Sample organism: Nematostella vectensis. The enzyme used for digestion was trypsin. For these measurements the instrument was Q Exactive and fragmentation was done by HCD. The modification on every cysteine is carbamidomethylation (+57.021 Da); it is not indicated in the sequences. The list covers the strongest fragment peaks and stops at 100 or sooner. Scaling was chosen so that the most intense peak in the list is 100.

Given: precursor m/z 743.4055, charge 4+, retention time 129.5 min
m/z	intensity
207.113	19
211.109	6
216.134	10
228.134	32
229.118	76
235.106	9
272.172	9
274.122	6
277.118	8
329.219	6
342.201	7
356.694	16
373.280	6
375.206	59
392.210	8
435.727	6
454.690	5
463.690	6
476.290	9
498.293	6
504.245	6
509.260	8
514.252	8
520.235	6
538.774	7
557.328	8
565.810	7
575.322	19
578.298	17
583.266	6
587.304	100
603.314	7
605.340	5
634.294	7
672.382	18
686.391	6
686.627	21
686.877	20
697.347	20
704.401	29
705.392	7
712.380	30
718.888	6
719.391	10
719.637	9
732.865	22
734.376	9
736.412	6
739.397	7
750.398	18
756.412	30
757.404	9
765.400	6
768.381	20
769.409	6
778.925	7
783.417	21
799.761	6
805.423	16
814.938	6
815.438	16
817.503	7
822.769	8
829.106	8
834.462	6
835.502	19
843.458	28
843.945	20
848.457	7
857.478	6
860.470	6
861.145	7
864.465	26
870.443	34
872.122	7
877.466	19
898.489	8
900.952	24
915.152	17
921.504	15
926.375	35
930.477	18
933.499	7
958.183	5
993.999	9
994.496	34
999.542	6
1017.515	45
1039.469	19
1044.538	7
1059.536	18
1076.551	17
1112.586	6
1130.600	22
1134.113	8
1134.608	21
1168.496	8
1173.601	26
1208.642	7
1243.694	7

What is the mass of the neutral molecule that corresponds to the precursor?
By the relation M = (m/z − 1.00728) × 4, M is 2969.593 Da.

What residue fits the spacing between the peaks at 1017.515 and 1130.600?
Between the peaks lies a gap of 113.085, matching leucine or isoleucine (L/I), for which the residue mass is 113.084.

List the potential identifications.
VELSKFPEEVQKDVVILFSAHSLPMK (confident, 99%)

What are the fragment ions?
211.11 -> b2-H2O+; 229.12 -> b2+; 329.22 -> internal-LSK; 342.20 -> b3+; 356.69 -> y6++; 375.21 -> y3+; 392.21 -> y7++; 435.73 -> y8++; 509.26 -> y9++; 557.33 -> b5+; 565.81 -> y10++; 575.32 -> y5+; 686.39 -> b6-H2O+; 704.40 -> b6+; 712.38 -> y6+; 756.41 -> y20+++; 765.40 -> b13++; 778.93 -> y14++; 783.42 -> y7+; 805.42 -> y21+++; 814.94 -> b14++; 834.46 -> y15-NH3++; 864.47 -> b15++; 870.44 -> y8+; 898.49 -> b24+++; 930.48 -> b8+; 1017.52 -> y9+; 1059.54 -> b9+; 1112.59 -> y10-H2O+; 1130.60 -> y10+; 1134.11 -> y20++; 1134.61 -> y20++ M+1; 1243.69 -> y11+

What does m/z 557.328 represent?
m/z 557.328 is identified as b5+, representing the first 5 residues (VELSK), charge 1+.

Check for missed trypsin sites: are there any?
2 missed: after K5 and K12.

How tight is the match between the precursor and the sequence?
The theoretical value, m/z 743.4057, yields a relative error of -0.2 ppm.